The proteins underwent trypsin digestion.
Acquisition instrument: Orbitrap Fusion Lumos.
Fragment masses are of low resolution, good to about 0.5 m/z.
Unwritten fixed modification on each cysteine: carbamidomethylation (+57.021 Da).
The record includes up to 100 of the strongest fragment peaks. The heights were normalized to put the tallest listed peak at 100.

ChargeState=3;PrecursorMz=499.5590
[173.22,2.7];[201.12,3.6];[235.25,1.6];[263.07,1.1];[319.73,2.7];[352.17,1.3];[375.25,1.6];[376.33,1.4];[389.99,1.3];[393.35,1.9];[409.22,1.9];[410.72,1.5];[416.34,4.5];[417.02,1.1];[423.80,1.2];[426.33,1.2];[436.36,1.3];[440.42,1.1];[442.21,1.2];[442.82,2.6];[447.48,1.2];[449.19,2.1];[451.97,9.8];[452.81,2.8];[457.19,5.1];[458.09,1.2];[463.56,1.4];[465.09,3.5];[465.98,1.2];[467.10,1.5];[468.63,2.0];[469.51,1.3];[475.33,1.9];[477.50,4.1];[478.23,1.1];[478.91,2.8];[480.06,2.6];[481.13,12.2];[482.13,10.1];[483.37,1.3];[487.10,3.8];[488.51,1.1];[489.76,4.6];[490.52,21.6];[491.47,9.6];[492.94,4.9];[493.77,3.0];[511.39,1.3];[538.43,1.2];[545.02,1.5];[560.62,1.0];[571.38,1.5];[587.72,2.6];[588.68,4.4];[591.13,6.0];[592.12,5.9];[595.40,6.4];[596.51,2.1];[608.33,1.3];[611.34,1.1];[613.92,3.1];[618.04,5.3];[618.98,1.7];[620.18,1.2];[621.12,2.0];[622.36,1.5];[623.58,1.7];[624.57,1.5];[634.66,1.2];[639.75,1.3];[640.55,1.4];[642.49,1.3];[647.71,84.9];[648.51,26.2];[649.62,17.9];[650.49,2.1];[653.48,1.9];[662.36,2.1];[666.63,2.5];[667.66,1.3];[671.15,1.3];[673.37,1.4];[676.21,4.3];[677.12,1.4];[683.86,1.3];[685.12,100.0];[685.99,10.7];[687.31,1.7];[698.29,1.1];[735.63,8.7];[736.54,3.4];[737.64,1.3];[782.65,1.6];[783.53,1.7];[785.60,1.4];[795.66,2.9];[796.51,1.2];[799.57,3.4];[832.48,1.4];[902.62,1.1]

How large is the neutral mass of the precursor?
Neutral mass: 1495.655 Da; formula: (m/z − 1.00728) × 3.

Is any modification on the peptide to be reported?
Yes. To be listed: oxidation on M7.

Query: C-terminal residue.
It is lysine (K).

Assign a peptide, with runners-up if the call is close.
GAAAHFM[Oxidation]EAWFDK (0.95)

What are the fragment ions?
* 685.12 = y11^2
* 451.97 = b9^2
* 595.40 = y4
* 416.34 = b8^2
* 613.92 = y9^2
* 596.51 = y4 M+1

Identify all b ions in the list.
b8 and b9.

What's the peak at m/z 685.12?
The annotation at m/z 685.12 is y11^2, which stands for the last 11 residues (AAHFMEAWFDK), charge 2+.

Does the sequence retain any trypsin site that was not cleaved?
Missed sites: 0.